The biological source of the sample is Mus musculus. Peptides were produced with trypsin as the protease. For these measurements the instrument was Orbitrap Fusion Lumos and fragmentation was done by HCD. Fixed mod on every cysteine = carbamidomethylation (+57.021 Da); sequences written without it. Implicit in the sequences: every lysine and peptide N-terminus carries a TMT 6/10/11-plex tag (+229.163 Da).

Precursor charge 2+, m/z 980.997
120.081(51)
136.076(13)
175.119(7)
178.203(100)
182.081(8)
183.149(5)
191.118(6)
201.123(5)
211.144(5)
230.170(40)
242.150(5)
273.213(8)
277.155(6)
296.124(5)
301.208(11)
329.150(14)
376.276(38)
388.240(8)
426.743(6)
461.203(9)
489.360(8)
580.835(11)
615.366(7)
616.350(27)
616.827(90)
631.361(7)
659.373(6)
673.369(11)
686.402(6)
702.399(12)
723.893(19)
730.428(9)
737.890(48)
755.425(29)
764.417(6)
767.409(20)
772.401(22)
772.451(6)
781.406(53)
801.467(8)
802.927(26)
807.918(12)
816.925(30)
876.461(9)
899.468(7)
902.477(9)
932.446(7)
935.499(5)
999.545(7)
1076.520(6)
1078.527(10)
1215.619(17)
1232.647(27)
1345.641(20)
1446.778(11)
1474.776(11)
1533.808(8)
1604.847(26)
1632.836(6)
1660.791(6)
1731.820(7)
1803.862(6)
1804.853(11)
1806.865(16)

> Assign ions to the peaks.
120.08 = F immonium, 136.08 = Y immonium, 182.08 = y1, 201.12 = int. SL, 230.17 = tag ion, 273.21 = a1, 301.21 = b1, 329.15 = y2, 388.24 = b2, 461.20 = int. PFTD, 616.35 = b4, 616.83 = b9 2+, 673.37 = b10 2+, 737.89 = b11 2+, 755.43 = b5-NH3, 772.40 = b12-H2O 2+, 772.45 = b5, 781.41 = b12 2+, 807.92 = b13-H2O 2+, 816.93 = b13 2+, 999.55 = b7-NH3, 1215.62 = b9-NH3, 1232.65 = b9, 1345.64 = y11, 1446.78 = a11, 1474.78 = b11, 1604.85 = a13, 1632.84 = b13, 1660.79 = y14

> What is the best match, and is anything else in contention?
ASLDRPFTDLESAFY
Confidence: very high, 99%